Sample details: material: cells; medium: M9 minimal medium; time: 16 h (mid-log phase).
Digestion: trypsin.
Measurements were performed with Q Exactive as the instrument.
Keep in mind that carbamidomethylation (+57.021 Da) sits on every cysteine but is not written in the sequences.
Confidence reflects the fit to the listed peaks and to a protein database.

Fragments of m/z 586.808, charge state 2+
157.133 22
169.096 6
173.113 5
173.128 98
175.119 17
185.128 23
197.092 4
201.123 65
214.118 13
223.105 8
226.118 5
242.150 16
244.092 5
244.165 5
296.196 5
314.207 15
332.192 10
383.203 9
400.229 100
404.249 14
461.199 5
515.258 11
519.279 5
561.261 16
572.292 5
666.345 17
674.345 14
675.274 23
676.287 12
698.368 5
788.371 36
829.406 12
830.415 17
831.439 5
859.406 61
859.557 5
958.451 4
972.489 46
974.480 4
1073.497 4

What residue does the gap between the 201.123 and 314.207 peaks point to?
The gap comes to 113.084. The residue that fits is leucine or isoleucine (L/I), residue mass 113.084.

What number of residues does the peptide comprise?
The peptide is 10 residues long.

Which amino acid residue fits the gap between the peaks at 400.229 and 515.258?
Observed 115.029, residue mass 115.027, matched to aspartate (D).

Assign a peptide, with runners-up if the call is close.
TVIALCDPQR
Confidence: 0.99

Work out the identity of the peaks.
- y3, 400.23
- a2, 173.13
- b2, 201.12
- y7, 859.41
- y8, 972.49
- y6, 788.37
- IA internal, 185.13
- IA-CO internal, 157.13
- y1, 175.12
- b3, 314.21
- y4, 515.26
- y3-NH3, 383.20
- b3-H2O, 296.20
- PQ internal, 226.12
Apparently also in the isolation window: VNEYFDGTVK (2+), giving b2 214.12, y4 404.25, y5 519.28, y6 666.35, y7 829.41, y8 958.45